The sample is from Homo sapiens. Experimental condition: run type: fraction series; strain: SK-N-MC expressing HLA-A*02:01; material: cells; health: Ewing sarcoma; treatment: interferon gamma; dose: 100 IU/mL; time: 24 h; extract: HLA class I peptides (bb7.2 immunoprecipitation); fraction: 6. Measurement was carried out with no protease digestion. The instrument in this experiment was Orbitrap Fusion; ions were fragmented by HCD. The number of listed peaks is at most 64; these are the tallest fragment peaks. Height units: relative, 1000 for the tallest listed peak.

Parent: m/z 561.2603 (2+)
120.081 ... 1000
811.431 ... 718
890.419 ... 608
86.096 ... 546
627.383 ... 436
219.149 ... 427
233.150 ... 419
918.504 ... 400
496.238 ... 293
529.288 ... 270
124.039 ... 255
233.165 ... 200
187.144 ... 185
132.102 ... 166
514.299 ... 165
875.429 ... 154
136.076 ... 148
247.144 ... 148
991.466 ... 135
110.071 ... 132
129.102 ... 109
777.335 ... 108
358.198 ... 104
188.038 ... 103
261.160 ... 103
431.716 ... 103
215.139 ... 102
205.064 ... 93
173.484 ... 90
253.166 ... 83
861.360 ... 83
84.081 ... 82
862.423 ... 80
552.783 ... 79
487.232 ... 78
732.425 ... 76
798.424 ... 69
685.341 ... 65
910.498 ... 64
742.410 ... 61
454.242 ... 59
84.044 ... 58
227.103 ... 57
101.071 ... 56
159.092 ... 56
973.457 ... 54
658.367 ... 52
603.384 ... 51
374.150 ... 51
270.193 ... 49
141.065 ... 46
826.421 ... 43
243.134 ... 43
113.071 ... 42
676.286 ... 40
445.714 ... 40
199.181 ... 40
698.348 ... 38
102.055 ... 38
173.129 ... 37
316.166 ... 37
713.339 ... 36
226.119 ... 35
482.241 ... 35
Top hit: FLENMIHM(+15.99)A, probability 0.85
Mass error: +1.3 ppm; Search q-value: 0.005
Annotated peaks: {"120.08": "Imm-F", "86.10": "Imm-L/I", "496.24": "int NMIH", "233.17": "a2", "110.07": "Imm-H", "261.16": "b2", "861.36": "y7", "487.23": "y4", "84.04": "Imm-E-H2O", "374.15": "y3", "102.06": "Imm-E"}
Likely interfering peptide: GM(+15.99)WERTLTI, charge 2, m/z 561.79; its peaks: y1 132.10, b2 205.06, y2 233.15, y5 603.38, b5 676.29, y6 732.43, b6 777.34, b7 890.42, y7 918.50, b8 991.47